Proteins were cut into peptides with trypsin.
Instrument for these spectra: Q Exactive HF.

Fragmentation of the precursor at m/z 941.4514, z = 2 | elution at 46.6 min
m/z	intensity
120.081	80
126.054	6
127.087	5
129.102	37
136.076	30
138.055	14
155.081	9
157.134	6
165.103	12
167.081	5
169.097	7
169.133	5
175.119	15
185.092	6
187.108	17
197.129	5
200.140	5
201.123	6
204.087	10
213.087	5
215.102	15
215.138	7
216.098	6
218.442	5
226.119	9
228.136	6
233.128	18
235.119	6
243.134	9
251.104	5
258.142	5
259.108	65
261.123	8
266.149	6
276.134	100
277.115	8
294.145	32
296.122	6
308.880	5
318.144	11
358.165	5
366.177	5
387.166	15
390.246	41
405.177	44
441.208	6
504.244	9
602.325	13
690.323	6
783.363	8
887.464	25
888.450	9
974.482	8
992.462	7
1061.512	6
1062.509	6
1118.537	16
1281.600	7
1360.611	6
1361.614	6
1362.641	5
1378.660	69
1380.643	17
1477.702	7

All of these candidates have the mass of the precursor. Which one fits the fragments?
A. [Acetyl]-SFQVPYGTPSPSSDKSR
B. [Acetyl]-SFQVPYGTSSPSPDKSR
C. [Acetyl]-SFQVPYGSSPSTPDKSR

[Acetyl]-SFQVPYGSSPSTPDKSR, option C. b and y ion matches: 10 for A, 11 for B and 13 for C.

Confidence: secure
Peaks accounted for: 276.134 (FQ internal), 120.081 (imm. F), 1378.660 (y13), 259.108 (b2-H2O), 405.177 (b3), 390.246 (y3), 136.076 (imm. Y), 887.464 (y8), 233.128 (PY-CO internal), 1118.537 (y11), 387.166 (b3-H2O), 175.119 (y1), 602.325 (y5), 318.144 (PYG internal), 504.244 (b4), 277.115 (b2), 261.123 (PY internal), 974.482 (y9), 1281.600 (y12), 1477.702 (y14), 1062.509 (y10 13C), 1361.614 (y13-NH3), 1360.611 (b13-NH3), 185.092 (SP internal), 1061.512 (y10), 228.136 (QV internal), 200.140 (QV-CO internal), 169.133 (VP-CO internal), 167.081 (SP-H2O internal), 213.087 (PD internal), 197.129 (VP internal)